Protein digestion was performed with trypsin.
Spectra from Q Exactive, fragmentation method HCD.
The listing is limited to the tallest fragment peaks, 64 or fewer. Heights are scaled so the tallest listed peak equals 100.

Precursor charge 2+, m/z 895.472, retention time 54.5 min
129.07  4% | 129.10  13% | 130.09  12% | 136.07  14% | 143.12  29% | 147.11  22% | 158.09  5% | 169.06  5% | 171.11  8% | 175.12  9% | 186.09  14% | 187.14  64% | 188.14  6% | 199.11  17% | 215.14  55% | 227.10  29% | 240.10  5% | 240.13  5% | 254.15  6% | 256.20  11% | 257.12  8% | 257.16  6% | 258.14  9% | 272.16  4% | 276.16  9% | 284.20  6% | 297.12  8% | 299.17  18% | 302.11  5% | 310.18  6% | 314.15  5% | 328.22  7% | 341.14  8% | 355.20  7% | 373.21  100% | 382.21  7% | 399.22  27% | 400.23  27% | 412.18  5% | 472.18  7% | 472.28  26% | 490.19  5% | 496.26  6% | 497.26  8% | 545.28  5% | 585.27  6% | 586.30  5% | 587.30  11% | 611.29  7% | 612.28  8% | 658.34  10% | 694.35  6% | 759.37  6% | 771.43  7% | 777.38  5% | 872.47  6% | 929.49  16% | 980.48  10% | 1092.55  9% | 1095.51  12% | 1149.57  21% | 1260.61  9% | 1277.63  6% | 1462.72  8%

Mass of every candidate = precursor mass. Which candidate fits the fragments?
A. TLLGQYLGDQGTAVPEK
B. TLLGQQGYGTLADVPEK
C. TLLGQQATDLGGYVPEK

The answer is B. Tally of matched b and y ions: 8 for A, 15 for B and 9 for C.

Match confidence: very strong
Peak identities:
- 373.21: y3
- 187.14: a2
- 215.14: b2
- 143.12: internal-LG-28
- 227.10: internal-PE
- 399.22: internal-LADV
- 472.28: y4
- 147.11: y1
- 1149.57: y11
- 299.17: internal-LGQ
- 199.11: internal-PE-28
- 929.49: y9
- 186.09: internal-GQ
- 136.07: Y immonium
- 129.10: y1-18
- 130.09: y1-17
- 587.30: y5
- 658.34: y6
- 1092.55: y10
- 1260.61: y12-17
- 258.14: y2-18
- 276.16: y2
- 1462.72: y14
- 257.12: internal-QQ
- 171.11: internal-LG
- 771.43: y7
- 328.22: b3
- 355.20: y3-18
- 1277.63: y12
- 284.20: internal-LLG
- 694.35: y13-18^2
- 872.47: y8
- 254.15: internal-GTL-18
- 314.15: internal-GQQ
- 158.09: internal-GQ-28
- 272.16: internal-GTL